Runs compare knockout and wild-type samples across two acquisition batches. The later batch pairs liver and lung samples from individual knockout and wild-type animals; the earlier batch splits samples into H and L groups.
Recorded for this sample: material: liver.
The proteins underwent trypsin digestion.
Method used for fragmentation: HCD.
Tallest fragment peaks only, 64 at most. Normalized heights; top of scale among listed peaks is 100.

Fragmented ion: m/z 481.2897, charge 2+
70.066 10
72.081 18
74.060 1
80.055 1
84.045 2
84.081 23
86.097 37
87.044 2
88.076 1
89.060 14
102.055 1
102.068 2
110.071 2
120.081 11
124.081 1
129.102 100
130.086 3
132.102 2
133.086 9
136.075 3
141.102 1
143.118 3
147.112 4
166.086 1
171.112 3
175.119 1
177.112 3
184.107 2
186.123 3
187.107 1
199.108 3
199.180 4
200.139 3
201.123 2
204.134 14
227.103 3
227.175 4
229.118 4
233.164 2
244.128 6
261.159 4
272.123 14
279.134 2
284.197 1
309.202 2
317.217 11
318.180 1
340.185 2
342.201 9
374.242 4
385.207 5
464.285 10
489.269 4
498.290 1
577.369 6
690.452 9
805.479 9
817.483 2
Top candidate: [Carbamidomethyl]-VDLLFLGK [0.90]
Modified residues: carbamidomethylation on the N-terminus | Elemental formula: C46H76N10O12 | Error: +0.4 ppm | Matched intensity: 81% | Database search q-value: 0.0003 | Observed mass: 960.565 Da | Order not fixed by the main ion series: none
Peak assignments:
| m/z | ion |
|---|---|
| 72.081 | immonium V |
| 84.081 | immonium K-NH3 |
| 86.097 | immonium L/I |
| 120.081 | immonium F |
| 129.102 | a1 |
| 130.086 | y1-NH3 |
| 143.118 | int LG-CO |
| 147.112 | y1 |
| 171.112 | int LG |
| 186.123 | y2-H2O |
| 187.107 | y2-NH3 |
| 199.180 | int LL-CO |
| 201.123 | int DL-CO |
| 204.134 | y2 |
| 227.175 | int LL |
| 229.118 | int DL |
| 233.164 | int LF-CO |
| 244.128 | a2 |
| 261.159 | int LF |
| 272.123 | b2 |
| 317.217 | y3 |
| 318.180 | int FLG |
| 342.201 | int DLL |
| 374.242 | int LLF |
| 385.207 | b3 |
| 464.285 | y4 |
| 489.269 | int DLLF |
| 498.290 | b4 |
| 577.369 | y5 |
| 690.452 | y6 |
| 805.479 | y7 |